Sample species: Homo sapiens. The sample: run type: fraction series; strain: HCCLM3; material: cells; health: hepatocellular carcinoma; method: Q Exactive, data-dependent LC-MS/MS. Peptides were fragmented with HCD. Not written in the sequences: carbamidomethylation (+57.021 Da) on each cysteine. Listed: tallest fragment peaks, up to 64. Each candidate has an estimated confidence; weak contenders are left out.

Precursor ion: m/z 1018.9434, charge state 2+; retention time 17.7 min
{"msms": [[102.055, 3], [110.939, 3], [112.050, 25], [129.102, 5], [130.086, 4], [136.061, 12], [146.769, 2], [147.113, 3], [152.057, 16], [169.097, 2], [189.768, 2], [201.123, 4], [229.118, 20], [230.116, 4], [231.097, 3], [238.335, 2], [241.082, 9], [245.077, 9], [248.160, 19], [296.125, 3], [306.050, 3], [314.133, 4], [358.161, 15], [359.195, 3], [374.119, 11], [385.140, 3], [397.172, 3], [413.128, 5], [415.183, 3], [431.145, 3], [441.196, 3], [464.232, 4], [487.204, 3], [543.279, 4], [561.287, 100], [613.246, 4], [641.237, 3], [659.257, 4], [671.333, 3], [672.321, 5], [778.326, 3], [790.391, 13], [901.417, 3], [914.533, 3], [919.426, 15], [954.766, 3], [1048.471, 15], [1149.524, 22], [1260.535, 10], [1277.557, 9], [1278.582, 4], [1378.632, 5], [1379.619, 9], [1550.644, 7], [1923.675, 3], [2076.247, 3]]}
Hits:
  LDEEGDTQTEETQPSETK, secure
Modified residues: none
Theoretical neutral mass: 2035.8706 Da
Precursor error: +0.8 ppm
Intensity explained: 67%
Protein match: Eukaryotic translation initiation factor 2 subunit 2 (EIF2S2, P20042)
Taxon: Homo sapiens
Order not shown by the fragments: L1-D2, G5-D6, T7-Q8, T12-Q13, S15-E16
Ions assigned:
147.113,y1
248.160,y2
464.232,y4
561.287,y5
790.391,y7
919.426,y8
1048.471,y9
1149.524,y10
1378.632,y12
229.118,b2
358.161,b3
487.204,b4
659.257,b6
129.102,y1-18
130.086,y1-17
359.195,y3-18
543.279,y5-18
671.333,y6-18
672.321,y6-17
901.417,y8-18
641.237,b6-18
201.123,a2
231.097,int TE
245.077,int DE
296.125,int PSE-18
314.133,int PSE
374.119,int DEE
415.183,int PSET
102.055,E immonium